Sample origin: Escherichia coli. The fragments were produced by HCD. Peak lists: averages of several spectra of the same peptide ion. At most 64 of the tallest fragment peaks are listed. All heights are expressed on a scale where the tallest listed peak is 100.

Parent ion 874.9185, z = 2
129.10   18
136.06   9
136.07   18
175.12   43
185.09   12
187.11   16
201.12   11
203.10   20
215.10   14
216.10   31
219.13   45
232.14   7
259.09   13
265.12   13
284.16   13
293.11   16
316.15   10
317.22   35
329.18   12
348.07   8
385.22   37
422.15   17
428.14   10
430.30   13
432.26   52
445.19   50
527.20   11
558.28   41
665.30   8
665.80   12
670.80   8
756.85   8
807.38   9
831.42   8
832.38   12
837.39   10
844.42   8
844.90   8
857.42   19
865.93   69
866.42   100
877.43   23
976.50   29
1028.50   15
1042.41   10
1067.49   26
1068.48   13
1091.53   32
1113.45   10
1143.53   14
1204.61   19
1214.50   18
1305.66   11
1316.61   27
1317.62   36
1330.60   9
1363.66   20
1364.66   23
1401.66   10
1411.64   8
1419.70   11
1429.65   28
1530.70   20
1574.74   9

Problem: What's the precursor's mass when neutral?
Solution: 1747.822 Da, calculated as (m/z − 1.00728) × 2.

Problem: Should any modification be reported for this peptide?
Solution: Yes. Reportable: deamidation on N11.

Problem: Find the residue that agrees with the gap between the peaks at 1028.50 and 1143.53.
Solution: Difference 115.03, in line with asparagine (N) with deamidation (residue mass 115.03).

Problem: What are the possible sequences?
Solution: VDDGGTLDVRN(deam)GGTATTV - confident, 99%

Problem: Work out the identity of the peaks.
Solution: 219.13 -> y2 | 877.43 -> y9 | 976.50 -> y10 | 1091.53 -> y11 | 1204.61 -> y12 | 1305.66 -> y13 | 1419.70 -> y15 | 215.10 -> b2 | 1028.50 -> b10 | 1143.53 -> b11 | 1429.65 -> b15 | 1530.70 -> b16 | 201.12 -> y2-H2O | 527.20 -> b6-H2O | 670.80 -> b14-H2O++ | 1411.64 -> b15-H2O | 756.85 -> b16-H2O++ | 807.38 -> b17-H2O++ | 187.11 -> a2 | 1401.66 -> a15 | 216.10 -> internal GGT | 329.18 -> internal GGTL

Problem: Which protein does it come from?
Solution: Antigen 43 (flu, P39180), residues 362 to 379.

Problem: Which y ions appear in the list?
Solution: y2, y9, y10, y11, y12, y13 and y15.

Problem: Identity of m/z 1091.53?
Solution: The ion y11 gives the peak at m/z 1091.53; it corresponds to the last 11 residues (DVRNGGTATTV), charge 1+.